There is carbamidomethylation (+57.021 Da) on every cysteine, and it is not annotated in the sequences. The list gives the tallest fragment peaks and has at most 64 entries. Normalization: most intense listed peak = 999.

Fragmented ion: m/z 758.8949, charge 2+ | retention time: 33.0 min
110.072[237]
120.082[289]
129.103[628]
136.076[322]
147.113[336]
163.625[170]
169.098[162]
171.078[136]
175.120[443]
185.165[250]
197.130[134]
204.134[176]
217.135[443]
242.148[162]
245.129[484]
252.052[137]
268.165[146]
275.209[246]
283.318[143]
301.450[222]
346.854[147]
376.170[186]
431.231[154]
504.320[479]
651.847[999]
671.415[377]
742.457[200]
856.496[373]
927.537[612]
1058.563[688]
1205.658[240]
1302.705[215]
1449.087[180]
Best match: VDPFMANAPAEVKK
ID confidence: secure, 99%
Runners-up: n/a
Modifications: none
Elemental formula: C68H109N17O20S
Monoisotopic mass: 1515.7755 Da
Mass error: -0.2 ppm
Explained intensity: 64%
Bonds covered: 9 of 13
Protein match: Translationally-controlled tumor protein homolog (tpt1, Q9DGK4)
Observed mass: 1515.775 Da
Order not fixed by the main ion series: V1-D2, P9-V12
Fragment assignments:
  120.082 immonium F
  129.103 y1-18
  147.113 y1
  169.098 internal AP
  217.135 internal PF-28
  245.129 internal PF
  275.209 y2
  376.170 internal PFM
  651.847 y12^2+
  671.415 y6
  742.457 y7
  856.496 y8
  927.537 y9
  1058.563 y10
  1205.658 y11
  1302.705 y12

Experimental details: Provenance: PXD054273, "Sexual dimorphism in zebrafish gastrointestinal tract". Source species: Danio rerio. Enzymatic digestion was performed using trypsin. Instrument used: Q Exactive HF. Fragmentation used: HCD.